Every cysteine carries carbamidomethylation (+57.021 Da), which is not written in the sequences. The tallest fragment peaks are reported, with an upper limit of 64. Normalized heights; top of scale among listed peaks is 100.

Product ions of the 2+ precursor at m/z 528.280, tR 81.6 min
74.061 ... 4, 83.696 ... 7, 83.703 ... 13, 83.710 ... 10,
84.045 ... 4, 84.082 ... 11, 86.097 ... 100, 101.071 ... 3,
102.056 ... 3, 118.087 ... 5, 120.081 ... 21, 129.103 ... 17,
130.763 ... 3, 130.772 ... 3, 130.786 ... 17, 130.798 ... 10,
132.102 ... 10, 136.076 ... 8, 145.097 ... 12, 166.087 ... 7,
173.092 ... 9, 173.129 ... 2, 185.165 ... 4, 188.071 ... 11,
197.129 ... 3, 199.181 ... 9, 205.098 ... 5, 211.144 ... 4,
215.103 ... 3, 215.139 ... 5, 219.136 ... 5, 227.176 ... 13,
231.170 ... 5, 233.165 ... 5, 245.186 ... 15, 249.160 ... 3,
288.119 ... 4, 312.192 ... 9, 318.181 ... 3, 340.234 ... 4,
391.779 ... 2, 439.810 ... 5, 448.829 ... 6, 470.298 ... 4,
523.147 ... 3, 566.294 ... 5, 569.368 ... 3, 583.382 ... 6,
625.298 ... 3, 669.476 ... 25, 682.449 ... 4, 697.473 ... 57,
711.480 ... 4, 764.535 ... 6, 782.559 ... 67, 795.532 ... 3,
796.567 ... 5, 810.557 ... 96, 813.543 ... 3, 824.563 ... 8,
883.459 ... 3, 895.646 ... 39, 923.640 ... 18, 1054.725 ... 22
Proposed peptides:
- TADISHLLW, probability 95%
Elemental formula: C49H74N12O14
Calculated mass: 1054.5447 Da
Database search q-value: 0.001
Protein match: Puratrophin-1 (PLEKHG4, Q58EX7)
Residues: 1019-1027
Neutral mass: 1054.545 Da
Residues the ladder does not order: T1-A2, I4-H6
What each peak is:
86.097,imm(L/I)
145.097,a2
173.092,b2
205.098,y1
288.119,b3
74.061,a1
318.181,y2
625.298,b6
883.459,y7

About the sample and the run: Sampled organism(s): Homo sapiens. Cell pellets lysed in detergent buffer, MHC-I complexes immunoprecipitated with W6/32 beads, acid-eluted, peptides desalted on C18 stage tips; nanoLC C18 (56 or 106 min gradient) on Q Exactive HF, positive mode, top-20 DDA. No protease was added before measurement. Analysis was carried out on Q Exactive HF.